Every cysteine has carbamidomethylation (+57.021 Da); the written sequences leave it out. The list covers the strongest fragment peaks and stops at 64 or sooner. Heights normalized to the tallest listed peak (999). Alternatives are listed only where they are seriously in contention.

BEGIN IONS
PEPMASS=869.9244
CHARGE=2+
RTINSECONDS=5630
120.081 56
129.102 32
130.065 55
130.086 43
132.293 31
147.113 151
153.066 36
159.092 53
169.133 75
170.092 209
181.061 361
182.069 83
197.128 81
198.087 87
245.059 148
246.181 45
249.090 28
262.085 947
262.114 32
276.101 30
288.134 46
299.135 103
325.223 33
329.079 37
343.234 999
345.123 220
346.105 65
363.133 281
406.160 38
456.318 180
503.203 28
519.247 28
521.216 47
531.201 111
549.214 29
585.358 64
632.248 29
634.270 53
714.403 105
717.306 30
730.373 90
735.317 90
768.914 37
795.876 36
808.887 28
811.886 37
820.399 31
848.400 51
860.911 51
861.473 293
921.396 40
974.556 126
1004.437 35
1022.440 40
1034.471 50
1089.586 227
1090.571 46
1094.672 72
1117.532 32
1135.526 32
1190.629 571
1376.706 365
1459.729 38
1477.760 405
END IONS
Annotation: 147.113 y1 +K, 246.181 y2 +V, 343.234 y3 +P, 456.318 y4 +I, 585.358 y5 +E, 714.403 y6 +E, 861.473 y7 +F, 974.556 y8 +I, 1089.586 y9 +D, 1190.629 y10 +T, 1376.706 y11 +W, 1477.760 y12 +T, 262.085 b2 +NM(ox), 363.133 b3 +T, 549.214 b4 +W, 129.102 y1-H2O, 130.086 y1-NH3, 325.223 y3-H2O, 730.373 y12-H2O++, 198.087 b2-CH4SO, 245.059 b2-NH3, 299.135 b3-CH4SO, 345.123 b3-H2O, 346.105 b3-NH3, 531.201 b4-H2O, 632.248 b5-H2O, 521.216 a4, 860.911 precursor-H2O++, 169.133 PV-CO internal, 197.128 PV internal, 249.090 M(ox)T internal, 288.134 TW internal, 406.160 FEE internal, 519.247 IFEE internal, 120.081 imm F, 159.092 imm W
Interpretation: NM(ox)TWTDIFEEIPVK (secure)
Modifications: oxidation on M2; Elemental formula: C79H119N17O25S; Calculated mass: 1737.8284 Da; Precursor error: +3.4 ppm; Bond coverage: 12 of 13; Observed mass: 1737.834 Da; Residues the ladder does not order: N1-M2

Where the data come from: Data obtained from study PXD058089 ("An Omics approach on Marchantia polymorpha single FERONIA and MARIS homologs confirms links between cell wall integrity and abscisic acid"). The sample originates from Marchantia polymorpha. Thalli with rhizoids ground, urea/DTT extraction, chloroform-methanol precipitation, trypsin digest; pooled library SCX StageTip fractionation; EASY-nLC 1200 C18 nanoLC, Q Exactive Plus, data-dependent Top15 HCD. Recorded for this sample: run type: fraction series; material: thallus with rhizoids; pooled conditions: Tak-1, Tak-2, Mpfer-1, Mpmri-1; extract: strong cation exchange fractionation; fraction: SCX fraction 7. The protein sample was treated with trypsin for digestion. Setup: Q Exactive Plus, HCD.